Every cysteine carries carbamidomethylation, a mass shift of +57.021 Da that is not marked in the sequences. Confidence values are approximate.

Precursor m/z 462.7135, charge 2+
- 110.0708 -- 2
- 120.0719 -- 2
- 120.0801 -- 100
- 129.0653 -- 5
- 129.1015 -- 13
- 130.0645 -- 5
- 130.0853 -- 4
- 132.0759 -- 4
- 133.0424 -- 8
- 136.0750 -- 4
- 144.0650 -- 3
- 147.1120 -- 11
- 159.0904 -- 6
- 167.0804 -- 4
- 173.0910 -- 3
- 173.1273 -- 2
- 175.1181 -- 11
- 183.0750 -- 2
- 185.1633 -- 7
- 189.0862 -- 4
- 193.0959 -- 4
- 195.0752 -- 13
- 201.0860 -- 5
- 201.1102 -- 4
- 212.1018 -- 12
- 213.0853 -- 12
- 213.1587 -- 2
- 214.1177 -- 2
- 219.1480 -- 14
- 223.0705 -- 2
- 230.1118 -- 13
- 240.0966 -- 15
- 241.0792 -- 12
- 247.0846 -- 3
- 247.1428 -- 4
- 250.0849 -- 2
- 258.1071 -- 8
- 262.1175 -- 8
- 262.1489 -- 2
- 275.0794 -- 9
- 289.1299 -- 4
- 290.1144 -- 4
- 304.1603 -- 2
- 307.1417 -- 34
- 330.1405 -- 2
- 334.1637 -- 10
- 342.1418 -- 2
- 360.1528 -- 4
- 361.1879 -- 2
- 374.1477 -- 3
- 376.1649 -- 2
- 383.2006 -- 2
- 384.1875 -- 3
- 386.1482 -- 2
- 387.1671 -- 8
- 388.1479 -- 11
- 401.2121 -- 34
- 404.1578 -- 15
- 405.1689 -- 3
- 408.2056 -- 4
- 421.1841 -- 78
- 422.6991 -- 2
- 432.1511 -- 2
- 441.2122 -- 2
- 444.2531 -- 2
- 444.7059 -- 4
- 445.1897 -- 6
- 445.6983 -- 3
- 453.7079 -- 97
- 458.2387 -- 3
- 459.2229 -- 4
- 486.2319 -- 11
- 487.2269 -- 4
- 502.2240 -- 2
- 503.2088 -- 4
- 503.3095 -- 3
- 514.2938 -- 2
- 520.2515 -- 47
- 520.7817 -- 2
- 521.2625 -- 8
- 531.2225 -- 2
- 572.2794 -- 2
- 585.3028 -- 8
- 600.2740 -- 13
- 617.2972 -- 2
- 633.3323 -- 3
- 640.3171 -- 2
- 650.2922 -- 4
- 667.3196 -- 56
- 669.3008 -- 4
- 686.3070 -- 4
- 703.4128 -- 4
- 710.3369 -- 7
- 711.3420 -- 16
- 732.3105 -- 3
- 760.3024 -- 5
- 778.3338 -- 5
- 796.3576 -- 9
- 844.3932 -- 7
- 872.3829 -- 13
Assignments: 147.1120 is y1 | 307.1417 is y2 | 421.1841 is y3 | 520.2515 is y4 | 667.3196 is y5 | 334.1637 is y5^2 | 796.3576 is y6 | 258.1071 is b2 | 129.1015 is y1-H2O | 130.0853 is y1-NH3 | 289.1299 is y2-H2O | 290.1144 is y2-NH3 | 404.1578 is y3-NH3 | 650.2922 is y5-NH3 | 240.0966 is b2-H2O | 241.0792 is b2-NH3 | 387.1671 is b3-H2O | 388.1479 is b3-NH3 | 486.2319 is b4-H2O | 600.2740 is b5-H2O | 760.3024 is b6-H2O | 230.1118 is a2 | 453.7079 is parent-H2O^2 | 214.1177 is VN internal | 219.1480 is FV-CO internal | 247.0846 is NC-CO internal | 247.1428 is FV internal | 275.0794 is NC internal | 361.1879 is FVN internal | 374.1477 is VNC internal | 120.0801 is imm F | 133.0424 is imm C(cam)
Best hit: QEFVNCK
Conf.: 0.99
Alternatives: none found
Modifications: only the fixed ones
Error: -5.0 ppm
Explained intensity: 66%
Source protein: Glutaredoxin-1 (GLRX, P35754)
Residues: 3-9
Species: Homo sapiens
Termini: one end was not made by the enzyme
Stretches of unproven order: none

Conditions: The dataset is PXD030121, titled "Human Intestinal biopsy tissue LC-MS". The material is from Homo sapiens. The enzyme used for digestion was trypsin. The spectra come from Orbitrap Exploris 480, and fragmentation was by HCD.